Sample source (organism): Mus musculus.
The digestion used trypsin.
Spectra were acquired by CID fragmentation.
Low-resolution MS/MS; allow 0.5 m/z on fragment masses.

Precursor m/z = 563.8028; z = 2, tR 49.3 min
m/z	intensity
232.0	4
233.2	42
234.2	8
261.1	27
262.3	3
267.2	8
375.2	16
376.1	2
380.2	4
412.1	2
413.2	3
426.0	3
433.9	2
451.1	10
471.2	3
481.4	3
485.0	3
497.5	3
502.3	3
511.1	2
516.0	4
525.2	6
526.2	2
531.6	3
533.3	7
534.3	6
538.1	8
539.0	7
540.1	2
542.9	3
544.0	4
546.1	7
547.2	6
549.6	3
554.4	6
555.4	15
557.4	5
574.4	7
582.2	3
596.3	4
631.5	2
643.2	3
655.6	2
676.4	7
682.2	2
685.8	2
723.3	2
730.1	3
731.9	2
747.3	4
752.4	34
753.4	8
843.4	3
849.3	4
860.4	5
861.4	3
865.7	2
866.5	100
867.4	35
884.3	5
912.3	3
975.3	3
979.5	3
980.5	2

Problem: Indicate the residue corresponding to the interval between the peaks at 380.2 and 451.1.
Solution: The spacing of 70.9 matches alanine (A), whose residue mass is 71.0.

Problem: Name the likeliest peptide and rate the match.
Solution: {"FINWDAINK(+6.02)": "99%"}

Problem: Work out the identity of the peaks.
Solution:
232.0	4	?
233.2	42	a2
234.2	8	?
261.1	27	b2
262.3	3	?
267.2	8	y2
375.2	16	b3
376.1	2	b3 M+1
380.2	4	y3
412.1	2	?
413.2	3	?
426.0	3	?
433.9	2	?
451.1	10	y4
471.2	3	?
481.4	3	?
485.0	3	?
497.5	3	?
502.3	3	?
511.1	2	?
516.0	4	?
525.2	6	?
526.2	2	?
531.6	3	?
533.3	7	a4
534.3	6	?
538.1	8	?
539.0	7	?
540.1	2	?
542.9	3	?
544.0	4	?
546.1	7	?
547.2	6	?
549.6	3	?
554.4	6	?
555.4	15	?
557.4	5	?
574.4	7	?
582.2	3	?
596.3	4	?
631.5	2	?
643.2	3	?
655.6	2	?
676.4	7	b5
682.2	2	?
685.8	2	?
723.3	2	?
730.1	3	?
731.9	2	?
747.3	4	b6
752.4	34	y6
753.4	8	y6 M+1
843.4	3	b7-NH3
849.3	4	?
860.4	5	b7
861.4	3	b7 M+1
865.7	2	?
866.5	100	y7
867.4	35	y7 M+1
884.3	5	?
912.3	3	?
975.3	3	?
979.5	3	y8
980.5	2	?

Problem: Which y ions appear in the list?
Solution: y2, y3, y4, y6, y7 and y8.

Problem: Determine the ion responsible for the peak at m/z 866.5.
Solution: The signal at m/z 866.5 corresponds to y7, namely the last 7 residues (NWDAINK), charge 1+.

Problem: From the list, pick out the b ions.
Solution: b2, b3, b5, b6 and b7.

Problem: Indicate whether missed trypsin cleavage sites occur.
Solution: Zero missed sites.